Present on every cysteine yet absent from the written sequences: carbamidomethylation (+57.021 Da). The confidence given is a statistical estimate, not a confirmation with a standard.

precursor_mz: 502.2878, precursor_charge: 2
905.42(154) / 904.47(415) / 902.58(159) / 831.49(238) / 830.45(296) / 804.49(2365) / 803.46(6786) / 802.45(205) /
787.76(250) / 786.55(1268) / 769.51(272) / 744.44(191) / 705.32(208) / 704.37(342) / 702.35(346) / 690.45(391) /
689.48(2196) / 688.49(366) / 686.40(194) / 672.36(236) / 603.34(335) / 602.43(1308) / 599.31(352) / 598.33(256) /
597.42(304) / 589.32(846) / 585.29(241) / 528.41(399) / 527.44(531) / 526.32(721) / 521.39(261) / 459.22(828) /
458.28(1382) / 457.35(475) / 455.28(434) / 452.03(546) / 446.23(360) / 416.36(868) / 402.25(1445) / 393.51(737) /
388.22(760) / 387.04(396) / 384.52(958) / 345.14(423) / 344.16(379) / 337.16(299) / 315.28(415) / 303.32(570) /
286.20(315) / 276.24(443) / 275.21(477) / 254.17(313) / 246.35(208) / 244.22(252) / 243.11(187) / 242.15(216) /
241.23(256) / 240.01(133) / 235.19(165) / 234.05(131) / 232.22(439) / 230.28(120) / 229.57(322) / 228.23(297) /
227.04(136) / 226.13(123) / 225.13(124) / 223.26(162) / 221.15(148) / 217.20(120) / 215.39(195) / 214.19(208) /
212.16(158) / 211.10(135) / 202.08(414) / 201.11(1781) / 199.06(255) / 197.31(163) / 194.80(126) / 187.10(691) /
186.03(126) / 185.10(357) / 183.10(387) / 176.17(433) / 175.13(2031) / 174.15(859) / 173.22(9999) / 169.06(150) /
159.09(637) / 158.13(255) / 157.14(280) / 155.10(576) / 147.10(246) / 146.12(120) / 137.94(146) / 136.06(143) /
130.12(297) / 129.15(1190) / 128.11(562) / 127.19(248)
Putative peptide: TVNSWLKR (99%)
PTMs: none | Bond coverage: 6 of 7 | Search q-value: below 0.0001 | From protein: Uncharacterized protein (MSMEI_3434, I7G314) | Position in protein: 68-75 | Stretches of unproven order: T1-V2
Peak annotations:
y1: 175.13
y2: 303.32
y3: 416.36
y4: 602.43
y5: 689.48
y6: 803.46
b2: 201.11
b3: 315.28
b4: 402.25
y1-H2O: 157.14
y2-NH3: 286.20
y6-NH3: 786.55
b2-H2O: 183.10
a2: 173.22
Imm-W: 159.09
y4 M+1: 603.34
y5 M+1: 690.45
y6 M+1: 804.49

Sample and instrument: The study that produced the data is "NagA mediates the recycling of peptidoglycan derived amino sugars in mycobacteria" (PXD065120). The analysed material came from Mycolicibacterium smegmatis. Whole-cell proteomics of Mycobacterium smegmatis wild type and a nagA deletion mutant grown in 7H9 medium to mid-exponential phase. The study asks how loss of the GlcNAc-6-P deacetylase NagA changes cell wall related protein abundance. Experimental condition: material: whole cells; medium: Middlebrook 7H9; time: mid-exponential phase (OD600 0.8); genotype: wild type. enzyme=trypsin. Acquisition was done on Orbitrap Fusion. Fragment m/z values are accurate only to about 0.5.